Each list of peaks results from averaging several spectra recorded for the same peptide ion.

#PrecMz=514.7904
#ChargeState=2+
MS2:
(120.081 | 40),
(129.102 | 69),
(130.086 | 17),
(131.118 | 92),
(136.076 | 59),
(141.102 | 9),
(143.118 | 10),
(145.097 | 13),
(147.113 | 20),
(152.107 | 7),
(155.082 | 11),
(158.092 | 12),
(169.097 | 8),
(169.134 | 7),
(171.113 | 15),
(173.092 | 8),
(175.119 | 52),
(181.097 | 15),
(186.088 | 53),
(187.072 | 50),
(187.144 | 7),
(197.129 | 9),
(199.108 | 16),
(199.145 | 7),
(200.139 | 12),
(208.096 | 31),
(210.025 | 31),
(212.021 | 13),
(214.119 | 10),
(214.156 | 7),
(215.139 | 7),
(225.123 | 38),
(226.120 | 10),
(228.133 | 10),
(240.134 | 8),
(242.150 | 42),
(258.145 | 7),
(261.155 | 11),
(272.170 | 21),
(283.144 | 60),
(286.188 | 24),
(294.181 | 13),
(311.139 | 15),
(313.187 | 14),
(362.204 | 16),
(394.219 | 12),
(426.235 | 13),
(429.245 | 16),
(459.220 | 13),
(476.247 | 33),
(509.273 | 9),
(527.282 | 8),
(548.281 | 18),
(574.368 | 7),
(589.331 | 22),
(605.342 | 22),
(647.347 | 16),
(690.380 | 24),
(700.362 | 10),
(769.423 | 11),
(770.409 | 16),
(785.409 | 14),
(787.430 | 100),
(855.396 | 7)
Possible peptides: {"LQPTINTNK": 0.99}
Matched intensity: 34%
Bond coverage: 7 of 8
Annotated peaks:
- 147.11: y1+
- 261.16: y2+
- 362.20: y3+
- 476.25: y4+
- 589.33: y5+
- 690.38: y6+
- 787.43: y7+
- 394.22: y7++
- 242.15: b2+
- 129.10: y1-H2O+
- 130.09: y1-NH3+
- 459.22: y4-NH3+
- 769.42: y7-H2O+
- 770.41: y7-NH3+
- 225.12: b2-NH3+
- 214.16: a2+
- 426.24: internal-PTIN
- 527.28: internal-PTINT

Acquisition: Species: Escherichia coli. The method of fragmentation was HCD.